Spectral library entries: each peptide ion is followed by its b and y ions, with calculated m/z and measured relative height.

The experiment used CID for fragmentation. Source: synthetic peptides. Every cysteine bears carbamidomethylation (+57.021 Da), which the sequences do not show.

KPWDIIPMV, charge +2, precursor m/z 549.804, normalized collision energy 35
981.523,9 (b8)
873.454,2 (y7)
850.482,2 (b7)
753.429,100 (b6)
687.375,1 (y6)
640.345,6 (b5)
572.348,1 (y5)
527.261,34 (b4)
491.265,38 (b8++)
459.264,7 (y4)
425.745,17 (b7++)
412.234,2 (b3)
377.218,1 (b6++)
346.180,91 (y3)
264.134,1 (b4++)
249.127,5 (y2)
226.155,2 (b2)

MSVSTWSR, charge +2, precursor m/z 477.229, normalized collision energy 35
822.410,47 (y7)
779.339,1 (b7)
735.378,87 (y6)
692.307,3 (b6)
636.310,100 (y5)
549.278,28 (y4)
506.228,4 (b5)
448.230,52 (y3)
405.180,13 (b4)
368.193,7 (y6++)
318.148,16 (b3)
275.143,1 (y4++)
262.151,9 (y2)
219.080,33 (b2)
175.119,2 (y1)

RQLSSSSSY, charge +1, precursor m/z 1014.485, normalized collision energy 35
858.384,15 (y8)
833.411,100 (b8)
746.379,24 (b7)
730.325,11 (y7)
659.347,8 (b6)
617.241,6 (y6)
572.315,20 (b5)
530.209,2 (y5)
485.283,21 (b4)
443.177,3 (y4)
398.251,9 (b3)
356.145,1 (y3)

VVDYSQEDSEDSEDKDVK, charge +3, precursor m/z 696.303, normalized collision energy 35
1598.598,1 (b14)
1483.571,1 (b13)
1395.576,1 (y12)
1267.496,1 (b11)
1152.469,1 (b10)
1151.506,1 (y10)
1064.474,1 (y9)
1023.427,1 (b9)
970.898,1 (b17++)
944.882,100 (y16++)
936.395,7 (b8)
921.363,11 (b16++)
887.369,19 (y15++)
821.368,1 (b7)
820.405,1 (y7)
805.837,19 (y14++)
762.321,4 (y13++)
733.373,1 (y6)
633.770,1 (y11++)
604.330,1 (y5)
576.257,1 (y10++)
564.266,1 (b5)
489.303,1 (y4)
477.234,1 (b4)
468.219,1 (y8++)
410.706,1 (y7++)
361.208,1 (y3)
314.171,3 (b3)
246.181,2 (y2)
245.155,1 (y4++)
199.144,1 (b2)

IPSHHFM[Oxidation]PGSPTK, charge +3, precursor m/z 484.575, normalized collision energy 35
1241.573,1 (y11)
1154.541,1 (y10)
1107.504,1 (b10)
1020.472,1 (b9)
1017.482,2 (y9)
963.451,1 (b8)
880.423,1 (y8)
866.398,1 (b7)
733.355,2 (y7)
719.362,1 (b6)
669.817,100 (y12++)
653.306,5 (b12++)
621.290,20 (y11++)
602.782,1 (b11++)
586.320,20 (y6)
577.774,7 (y10++)
572.294,3 (b5)
554.256,1 (b10++)
509.245,5 (y9++)
489.267,1 (y5)
435.235,3 (b4)
433.703,17 (b7++)
432.245,1 (y4)
367.181,1 (y7++)
360.185,2 (b6++)
345.213,2 (y3)
298.176,1 (b3)
293.663,3 (y6++)
286.651,1 (b5++)
248.160,1 (y2)
245.137,1 (y5++)
218.121,1 (b4++)
211.144,2 (b2)
173.110,1 (y3++)
147.113,1 (y1)

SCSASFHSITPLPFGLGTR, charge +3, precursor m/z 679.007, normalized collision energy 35
1395.774,1 (y13)
1288.599,8 (b12)
1175.515,1 (b11)
1171.683,1 (y11)
1078.462,30 (b10)
1058.599,6 (y10)
977.415,10 (b9)
974.491,2 (y18++)
957.552,33 (y9)
930.951,3 (b18++)
880.427,9 (b17++)
864.331,7 (b8)
860.499,6 (y8)
851.917,10 (b16++)
850.960,10 (y16++)
815.441,9 (y15++)
795.375,4 (b15++)
777.298,7 (b7)
771.925,4 (y14++)
766.864,12 (b14++)
747.415,100 (y7)
698.391,3 (y13++)
693.330,5 (b13++)
650.362,18 (y6)
644.803,51 (b12++)
640.240,5 (b6)
629.861,5 (y12++)
588.261,8 (b11++)
586.345,14 (y11++)
539.735,26 (b10++)
529.803,28 (y10++)
503.294,15 (y5)
493.171,2 (b5)
489.211,5 (b9++)
479.279,44 (y9++)
446.272,4 (y4)
432.669,1 (b8++)
430.753,7 (y8++)
406.139,2 (b4)
389.153,2 (b7++)
374.211,42 (y7++)
335.102,2 (b3)
333.188,6 (y3)
276.167,1 (y2)
252.150,1 (y5++)
248.070,5 (b2)
223.640,1 (y4++)

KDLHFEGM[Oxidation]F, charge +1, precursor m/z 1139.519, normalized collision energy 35
1011.424,26 (y8)
974.440,42 (b8)
896.397,89 (y7)
827.405,40 (b7)
783.313,48 (y6)
770.383,100 (b6)
646.254,20 (y5)
641.341,78 (b5)
499.186,8 (y4)
494.272,62 (b4)
370.143,3 (y3)
357.213,2 (b3)

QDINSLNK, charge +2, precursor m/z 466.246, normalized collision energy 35
803.426,12 (y7)
785.379,6 (b7)
688.399,59 (y6)
671.336,11 (b6)
575.315,100 (y5)
558.252,27 (b5)
461.272,45 (y4)
402.217,24 (y7++)
374.240,46 (y3)
357.177,28 (b3)
344.703,38 (y6++)
288.161,17 (y5++)
261.156,54 (y2)
244.093,62 (b2)
231.140,8 (y4++)
147.113,12 (y1)

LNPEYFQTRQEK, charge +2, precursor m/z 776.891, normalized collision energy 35
1439.691,1 (y11)
1406.670,2 (b11)
1325.648,6 (y10)
1277.627,1 (b10)
1228.596,1 (y9)
1149.569,2 (b9)
1099.553,8 (y8)
993.468,1 (b8)
936.490,8 (y7)
892.420,1 (b7)
789.421,4 (y6)
764.361,1 (b6)
720.349,7 (y11++)
703.839,1 (b11++)
663.328,100 (y10++)
661.363,5 (y5)
639.317,1 (b10++)
617.293,1 (b5)
614.801,1 (y9++)
575.288,1 (b9++)
560.315,2 (y4)
550.280,5 (y8++)
454.230,2 (b4)
404.214,1 (y3)
395.214,1 (y6++)
325.187,1 (b3)
276.155,1 (y2)
228.134,1 (b2)